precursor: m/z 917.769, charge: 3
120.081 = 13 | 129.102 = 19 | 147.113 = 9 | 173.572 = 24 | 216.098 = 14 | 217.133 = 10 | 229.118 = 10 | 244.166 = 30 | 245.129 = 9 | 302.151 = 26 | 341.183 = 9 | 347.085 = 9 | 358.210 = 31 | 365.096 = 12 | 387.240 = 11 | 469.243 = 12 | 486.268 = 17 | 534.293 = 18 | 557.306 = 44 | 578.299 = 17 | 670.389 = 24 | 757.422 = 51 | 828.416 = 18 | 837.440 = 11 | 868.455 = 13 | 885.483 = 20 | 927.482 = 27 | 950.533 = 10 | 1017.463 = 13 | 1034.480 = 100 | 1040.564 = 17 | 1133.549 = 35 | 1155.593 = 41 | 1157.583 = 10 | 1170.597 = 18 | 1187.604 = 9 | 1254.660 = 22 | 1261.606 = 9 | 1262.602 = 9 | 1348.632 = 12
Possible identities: {"IKDVENEVLDVC[Methylthio]SQVC[Methylthio]QSLAQNPK": "99%"}
PTMs: methylthio (MMTS) blocking on C12 and methylthio (MMTS) blocking on C16 | Monoisotopic mass: 2750.2747 Da | Intensity explained: 77% | Protein's organism: Mus musculus | Neutral mass: 2750.285 Da
Ion assignments:
| m/z | ion |
|---|---|
| 129.10 | y1-H2O |
| 147.11 | y1 |
| 216.10 | int(SQ) |
| 229.12 | int(VE) |
| 244.17 | y2 |
| 341.18 | y3-NH3 |
| 347.09 | int(C[Methylthio]SQ-H2O) |
| 358.21 | y3 |
| 365.10 | int(C[Methylthio]SQ) |
| 469.24 | y4-NH3 |
| 486.27 | y4 |
| 557.31 | y5 |
| 578.30 | b10²⁺ |
| 670.39 | y6 |
| 757.42 | y7 |
| 828.42 | b7 |
| 868.46 | y8-NH3 |
| 885.48 | y8 |
| 927.48 | b8 |
| 1034.48 | y9 |
| 1040.56 | b9 |
| 1133.55 | y10 |
| 1155.59 | b10 |
| 1254.66 | b11 |
| 1261.61 | y11 |
| 1262.60 | y11 isotope |
| 1348.63 | y12 |

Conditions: The material is from Mus musculus. The sample: material: lacrimal gland; strain: NOR/LtJ (NOD-derived); health: Sjögren's disease model (dry eye); time: 38 weeks of age; extract: urea lysate, S-Trap tryptic digest. Digestion enzyme: trypsin. The mass spectrometer used was Orbitrap Fusion ETD, with HCD as the fragmentation method.